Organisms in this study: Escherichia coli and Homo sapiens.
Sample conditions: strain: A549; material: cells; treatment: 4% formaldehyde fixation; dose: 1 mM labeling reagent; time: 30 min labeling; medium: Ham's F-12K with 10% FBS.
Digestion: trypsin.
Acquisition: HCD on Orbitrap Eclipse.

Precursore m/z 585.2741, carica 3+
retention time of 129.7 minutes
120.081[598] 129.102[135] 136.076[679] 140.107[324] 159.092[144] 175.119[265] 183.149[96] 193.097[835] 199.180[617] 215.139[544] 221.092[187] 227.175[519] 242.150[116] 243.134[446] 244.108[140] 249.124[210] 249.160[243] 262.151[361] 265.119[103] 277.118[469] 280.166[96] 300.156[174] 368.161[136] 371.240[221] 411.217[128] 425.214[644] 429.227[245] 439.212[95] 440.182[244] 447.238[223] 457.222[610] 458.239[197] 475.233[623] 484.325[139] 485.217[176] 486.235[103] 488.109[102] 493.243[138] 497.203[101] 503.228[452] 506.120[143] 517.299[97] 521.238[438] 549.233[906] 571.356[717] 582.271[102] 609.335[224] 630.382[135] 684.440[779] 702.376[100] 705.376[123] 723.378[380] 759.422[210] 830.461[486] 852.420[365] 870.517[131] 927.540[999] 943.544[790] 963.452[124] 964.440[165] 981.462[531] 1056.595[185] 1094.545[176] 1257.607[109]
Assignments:
  175.119 y1
  262.151 y2
  425.214 y3
  609.335 y4
  723.378 y5
  852.420 y6
  981.462 y7
  1094.545 y8
  1257.607 y9
  221.092 b2
  368.161 b3
  497.203 b4
  963.452 y7-H2O
  964.440 y7-NH3
  193.097 a2
  440.182 internal YFE
  120.081 Imm-F
  136.076 Imm-Y
Call: GYFEYIEENK[Propionyl]YSR (very likely)
Chemical formula: C81H112N18O26 | Error: +0.5 ppm | Share of listed intensity explained: 30% | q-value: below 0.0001 | Taxon: Homo sapiens | Precursor neutral mass: 1752.800 Da | Order not fixed by the main ion series: G1-Y2